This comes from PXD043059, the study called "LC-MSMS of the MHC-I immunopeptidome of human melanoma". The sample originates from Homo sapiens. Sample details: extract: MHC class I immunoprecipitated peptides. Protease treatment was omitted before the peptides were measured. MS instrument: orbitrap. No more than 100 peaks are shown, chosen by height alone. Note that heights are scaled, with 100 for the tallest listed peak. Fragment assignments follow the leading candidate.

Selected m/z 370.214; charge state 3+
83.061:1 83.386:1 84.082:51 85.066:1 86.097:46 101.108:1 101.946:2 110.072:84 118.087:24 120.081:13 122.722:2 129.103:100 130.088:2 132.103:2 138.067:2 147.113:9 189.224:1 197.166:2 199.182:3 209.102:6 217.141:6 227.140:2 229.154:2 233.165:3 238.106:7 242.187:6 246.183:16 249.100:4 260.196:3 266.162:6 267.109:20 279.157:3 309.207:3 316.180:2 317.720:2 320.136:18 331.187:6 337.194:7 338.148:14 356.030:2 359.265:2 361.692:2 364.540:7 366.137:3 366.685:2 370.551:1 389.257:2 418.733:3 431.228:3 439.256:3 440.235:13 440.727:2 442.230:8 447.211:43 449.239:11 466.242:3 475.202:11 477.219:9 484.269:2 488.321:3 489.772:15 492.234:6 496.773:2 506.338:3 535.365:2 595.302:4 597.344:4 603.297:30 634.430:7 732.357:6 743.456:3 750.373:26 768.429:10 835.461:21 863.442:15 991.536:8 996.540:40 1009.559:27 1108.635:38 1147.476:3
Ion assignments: 110.072 is H immonium; 84.082 is K-NH3 immonium; 86.097 is L/I immonium; 447.211 is a4; 1108.635 is prec; 603.297 is b5; 750.373 is b6; 118.087 is y1; 835.461 is a7; 267.109 is b2; 320.136 is b3-H2O; 246.183 is y2; 863.442 is b7; 338.148 is b3; 120.081 is F immonium; 475.202 is b4; 991.536 is b8; 364.540 is prec-NH3^3; 238.106 is b4^2; 634.430 is y5; 209.102 is int AH; 242.187 is int LK; 732.357 is b6-H2O; 266.162 is int HK; 249.100 is b2-H2O; 488.321 is y4-H2O; 506.338 is y4; 466.242 is int EAHK; 309.207 is y5-NH3^2; 229.154 is y2-NH3; 389.257 is int KFL; 359.265 is y3; 484.269 is int AHKF; 317.720 is y5^2; 366.685 is b6-H2O^2; 101.108 is K immonium
Candidate: HEAHKFLKV, 0.99
Mods: none | Formula: C52H81N15O12 | Calculated mass: 1107.6189 Da | Matched intensity: 62% | Bond coverage: 7 of 8 | Taxon: Homo sapiens | Stretches of unproven order: H1-E2